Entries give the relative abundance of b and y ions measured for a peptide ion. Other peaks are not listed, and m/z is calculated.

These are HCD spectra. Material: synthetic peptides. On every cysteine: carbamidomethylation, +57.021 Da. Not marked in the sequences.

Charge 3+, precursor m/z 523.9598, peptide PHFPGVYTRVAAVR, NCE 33
175.119=150[y(1)] 235.119=671[b(2)]
274.187=5[y(2)] 345.224=5[y(3)]
382.187=81[b(3)] 386.743=5[y(7)(2+)]
416.262=15[y(4)] 468.275=9[y(8)(2+)]
515.330=13[y(5)] 517.809=4[y(9)(2+)]
536.262=5[b(5)] 546.320=33[y(10)(2+)]
577.809=5[b(10)(2+)] 594.846=1000[y(11)(2+)]
613.327=5[b(11)(2+)] 635.330=11[b(6)]
648.846=7[b(12)(2+)] 668.380=624[y(12)(2+)]
736.910=70[y(13)(2+)] 899.441=4[b(8)]
935.542=6[y(8)] 1188.685=4[y(11)]

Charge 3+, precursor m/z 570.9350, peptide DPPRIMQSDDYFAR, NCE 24
104.051=6[immonium M] 175.119=17[y(1)]
213.087=106[b(2)] 246.156=20[y(2)]
278.648=14[y(4)(2+)] 290.166=6[b(5)(2+)]
310.140=6[b(3)] 355.686=23[b(6)(2+)]
393.224=75[y(3)] 393.674=7[y(6)(2+)]
419.716=121[b(7)(2+)] 437.190=13[y(7)(2+)]
463.232=54[b(8)(2+)] 466.241=14[b(4)]
501.220=6[y(8)(2+)] 520.745=34[b(9)(2+)]
556.288=94[y(4)] 578.259=28[b(10)(2+)]
579.325=33[b(5)] 659.790=15[b(11)(2+)]
671.315=135[y(5)] 701.333=29[y(11)(2+)]
710.365=60[b(6)] 749.859=1000[y(12)(2+)]
786.342=78[y(6)] 798.385=18[y(13)(2+)]
838.424=34[b(7)] 873.374=181[y(7)]
925.456=9[b(8)] 1001.432=43[y(8)]
1155.510=7[b(10)]

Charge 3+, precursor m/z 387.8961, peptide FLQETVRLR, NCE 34
175.119=289[y(1)] 261.160=47[b(2)]
288.203=69[y(2)] 322.714=132[y(5)(2+)]
387.235=147[y(6)(2+)] 451.264=1000[y(7)(2+)]
507.806=754[y(8)(2+)] 644.420=55[y(5)]
773.463=41[y(6)]

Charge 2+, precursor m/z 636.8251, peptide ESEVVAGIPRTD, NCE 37
134.045=3[y(1)] 217.082=199[b(2)]
235.092=10[y(2)] 346.124=469[b(3)]
391.194=24[y(3)] 445.193=149[b(4)]
488.246=637[y(4)] 544.261=15[b(5)]
601.330=84[y(5)] 615.298=5[b(6)]
658.352=706[y(6)] 672.320=6[b(7)]
729.389=1000[y(7)] 828.457=711[y(8)]
927.526=157[y(9)] 1038.558=5[b(10)]
1056.568=34[y(10)] 1143.600=6[y(11)]

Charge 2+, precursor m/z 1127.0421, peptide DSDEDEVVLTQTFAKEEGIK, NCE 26
147.113=72[y(1)] 260.197=49[y(2)]
317.218=250[y(3)] 318.093=66[b(3)]
446.261=173[y(4)] 447.136=59[b(4)]
562.163=90[b(5)] 575.304=152[y(5)]
691.205=578[b(6)] 703.398=187[y(6)]
732.409=133[y(13)(2+)] 774.436=139[y(7)]
781.943=151[y(14)(2+)] 790.274=834[b(7)]
846.464=463[y(15)(2+)] 889.342=632[b(8)]
903.978=163[y(16)(2+)] 921.504=218[y(8)]
968.499=378[y(17)(2+)] 997.447=81[b(18)(2+)]
1002.426=308[b(9)] 1022.552=300[y(9)]
1026.013=171[y(18)(2+)] 1053.989=76[b(19)(2+)]
1069.529=717[y(19)(2+)] 1103.474=190[b(10)]
1150.610=391[y(10)] 1251.658=1000[y(11)]
1364.742=932[y(12)] 1463.810=581[y(13)]
1562.879=79[y(14)]